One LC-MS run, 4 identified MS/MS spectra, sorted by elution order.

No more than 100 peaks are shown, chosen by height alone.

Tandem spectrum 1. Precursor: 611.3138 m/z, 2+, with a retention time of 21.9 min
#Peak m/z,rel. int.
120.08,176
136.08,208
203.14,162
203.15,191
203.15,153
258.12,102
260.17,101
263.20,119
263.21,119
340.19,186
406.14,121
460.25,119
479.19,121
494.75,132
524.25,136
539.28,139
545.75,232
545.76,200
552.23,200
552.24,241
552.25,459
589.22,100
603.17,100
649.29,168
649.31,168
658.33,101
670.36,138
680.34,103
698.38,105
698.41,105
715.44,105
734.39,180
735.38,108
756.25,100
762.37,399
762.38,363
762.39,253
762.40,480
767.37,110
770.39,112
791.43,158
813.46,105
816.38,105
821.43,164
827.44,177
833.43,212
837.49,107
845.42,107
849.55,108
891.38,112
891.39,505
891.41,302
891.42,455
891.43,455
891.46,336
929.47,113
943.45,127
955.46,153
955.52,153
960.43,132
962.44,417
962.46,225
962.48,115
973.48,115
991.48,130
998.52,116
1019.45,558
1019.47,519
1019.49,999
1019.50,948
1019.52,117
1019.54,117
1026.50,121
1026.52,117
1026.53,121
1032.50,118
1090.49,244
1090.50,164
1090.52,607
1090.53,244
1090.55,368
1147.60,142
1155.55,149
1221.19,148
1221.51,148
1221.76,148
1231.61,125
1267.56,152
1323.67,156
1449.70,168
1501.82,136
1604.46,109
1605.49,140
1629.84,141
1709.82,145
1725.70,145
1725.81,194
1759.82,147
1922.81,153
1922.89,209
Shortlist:
#1 KEM[Oxidation]FPIEAGAI (confidence 0.99)
Elemental formula: C55H88N12O17S
Theoretical neutral mass: 1220.6111 Da
Error: +1.6 ppm
Explained intensity: 21%
Peak annotations: y2 = 203.14, y7 = 670.36, b4 = 552.25, b5 = 649.29, b6 = 762.39, b7 = 891.43, b8 = 962.46, b9 = 1019.49, b10 = 1090.52, b10(2+) = 545.76, b10-CH4SO = 1026.53, a4 = 524.25, a6 = 734.39, Imm-F = 120.08

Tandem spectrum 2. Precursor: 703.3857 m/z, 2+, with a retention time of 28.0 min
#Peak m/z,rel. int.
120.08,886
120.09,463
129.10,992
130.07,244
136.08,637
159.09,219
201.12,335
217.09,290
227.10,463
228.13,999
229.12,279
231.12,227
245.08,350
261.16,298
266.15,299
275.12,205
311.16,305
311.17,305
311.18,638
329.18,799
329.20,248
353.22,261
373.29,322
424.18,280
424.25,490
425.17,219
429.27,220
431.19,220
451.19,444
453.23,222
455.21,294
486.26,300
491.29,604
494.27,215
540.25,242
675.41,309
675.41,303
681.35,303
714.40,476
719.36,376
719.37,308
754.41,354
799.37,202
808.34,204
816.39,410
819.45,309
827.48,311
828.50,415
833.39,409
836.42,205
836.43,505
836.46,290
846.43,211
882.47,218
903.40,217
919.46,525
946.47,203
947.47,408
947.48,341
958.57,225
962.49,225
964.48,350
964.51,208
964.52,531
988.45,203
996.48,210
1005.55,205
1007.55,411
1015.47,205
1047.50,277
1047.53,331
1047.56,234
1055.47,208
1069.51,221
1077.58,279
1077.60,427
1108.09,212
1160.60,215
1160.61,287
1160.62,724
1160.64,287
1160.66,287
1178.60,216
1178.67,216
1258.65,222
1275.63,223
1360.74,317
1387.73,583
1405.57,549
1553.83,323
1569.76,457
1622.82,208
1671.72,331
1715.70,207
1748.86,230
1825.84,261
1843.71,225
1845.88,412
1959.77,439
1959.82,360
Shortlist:
#1 LNTIQSDKFLNL (confidence 0.99)
Elemental formula: C63H104N16O20
Theoretical neutral mass: 1404.7613 Da
Error: -3.2 ppm
Explained intensity: 19%
Organism: Homo sapiens
Peak annotations: y7 = 836.46, y8 = 964.51, y9 = 1077.60, y10 = 1178.67, b2 = 228.13, b3 = 329.18, b9 = 1047.56, b10 = 1160.62, y2-NH3 = 229.12, y8-NH3 = 947.48, y11-NH3 = 1275.63, b3-H2O = 311.17, b4-H2O = 424.25, b8-H2O = 882.47, Imm-F = 120.08

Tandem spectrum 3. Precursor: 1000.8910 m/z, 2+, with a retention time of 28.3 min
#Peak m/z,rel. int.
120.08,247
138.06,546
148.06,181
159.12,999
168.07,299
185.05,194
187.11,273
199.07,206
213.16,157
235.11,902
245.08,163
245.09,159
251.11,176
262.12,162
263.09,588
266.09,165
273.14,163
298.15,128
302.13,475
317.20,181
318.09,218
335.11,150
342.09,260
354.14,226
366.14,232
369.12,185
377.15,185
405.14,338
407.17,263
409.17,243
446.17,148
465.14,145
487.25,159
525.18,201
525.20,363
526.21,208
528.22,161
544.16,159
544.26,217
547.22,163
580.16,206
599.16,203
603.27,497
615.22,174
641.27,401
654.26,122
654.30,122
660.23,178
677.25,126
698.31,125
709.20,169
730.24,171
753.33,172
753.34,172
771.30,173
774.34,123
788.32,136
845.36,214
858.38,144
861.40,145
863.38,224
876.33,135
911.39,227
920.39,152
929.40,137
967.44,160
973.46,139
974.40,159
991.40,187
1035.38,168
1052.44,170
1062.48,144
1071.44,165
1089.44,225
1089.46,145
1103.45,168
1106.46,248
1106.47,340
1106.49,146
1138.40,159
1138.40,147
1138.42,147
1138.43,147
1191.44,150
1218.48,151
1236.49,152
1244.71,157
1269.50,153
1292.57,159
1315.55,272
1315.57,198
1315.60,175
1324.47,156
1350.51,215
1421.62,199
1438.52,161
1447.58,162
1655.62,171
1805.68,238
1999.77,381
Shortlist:
#1 SVDFNNWKDWEDDSDE (confidence 0.99)
Elemental formula: C86H113N21O35
Theoretical neutral mass: 1999.7708 Da
Error: -1.7 ppm
Explained intensity: 23%
Organism: Homo sapiens
Peak annotations: y1 = 148.06, y2 = 263.09, y4 = 465.14, y5 = 580.16, y9 = 1138.42, y10 = 1324.47, y11 = 1438.52, b2 = 187.11, b3 = 302.13, b7 = 863.38, b9 = 1106.49, b10 = 1292.57, b11 = 1421.62, b7-H2O = 845.36, b8-H2O = 973.46, b9-NH3 = 1089.46, a2 = 159.12, int DDS = 318.09, Imm-F = 120.08

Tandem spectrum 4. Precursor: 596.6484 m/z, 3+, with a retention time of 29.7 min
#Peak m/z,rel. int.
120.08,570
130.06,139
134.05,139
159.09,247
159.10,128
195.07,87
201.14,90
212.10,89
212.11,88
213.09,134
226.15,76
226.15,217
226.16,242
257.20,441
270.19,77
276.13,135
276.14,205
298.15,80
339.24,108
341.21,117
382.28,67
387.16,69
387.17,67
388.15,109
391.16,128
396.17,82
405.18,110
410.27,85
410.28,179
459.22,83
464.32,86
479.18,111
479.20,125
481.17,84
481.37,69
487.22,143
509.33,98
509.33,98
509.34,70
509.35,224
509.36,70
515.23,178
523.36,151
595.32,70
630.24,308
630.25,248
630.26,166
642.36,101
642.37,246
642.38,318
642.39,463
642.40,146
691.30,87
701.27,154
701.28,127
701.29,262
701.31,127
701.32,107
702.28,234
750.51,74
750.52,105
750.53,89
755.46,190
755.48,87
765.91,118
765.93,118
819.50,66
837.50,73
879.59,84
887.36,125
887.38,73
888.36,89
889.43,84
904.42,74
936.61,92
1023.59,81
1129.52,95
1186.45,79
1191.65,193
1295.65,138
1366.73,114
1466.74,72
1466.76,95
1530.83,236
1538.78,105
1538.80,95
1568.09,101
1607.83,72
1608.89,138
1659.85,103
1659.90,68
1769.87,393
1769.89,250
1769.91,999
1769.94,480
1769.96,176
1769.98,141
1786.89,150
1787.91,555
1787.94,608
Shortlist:
#1 QEFQDAWKLPKIAVD (confidence 0.90)
Elemental formula: C83H126N20O24
Theoretical neutral mass: 1786.9254 Da
Error: -1.1 ppm
Explained intensity: 27%
Organism: Homo sapiens
Peak annotations: y6 = 642.39, y7 = 755.46, y13 = 1530.83, y13(2+) = 765.93, y14 = 1659.85, b3 = 405.18, y12-NH3 = 1366.73, b3-H2O = 387.16, b3-NH3 = 388.15, b4-H2O = 515.23, b5-H2O = 630.25, b6-H2O = 701.29, b6-NH3 = 702.28, b7-H2O = 887.36, b9-NH3 = 1129.52, b12-H2O = 1466.76, b13-NH3 = 1538.80, p = 1787.94, Imm-F = 120.08, Imm-W = 159.09, b7-H2O+i = 888.36

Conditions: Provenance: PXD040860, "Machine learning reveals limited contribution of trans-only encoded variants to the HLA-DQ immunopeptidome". The sample derives from Homo sapiens. The sample: run type: fraction series; strain: IHW09084; material: HLA-homozygous B lymphoblastoid cells; medium: RPMI with 15% fetal bovine serum and sodium pyruvate; extract: HLA-DQ-bound peptides (SPVL3 antibody affinity eluate); fraction: RP-HPLC fraction 23. No protease digestion was performed before the peptides were measured. Run on TripleTOF 5600.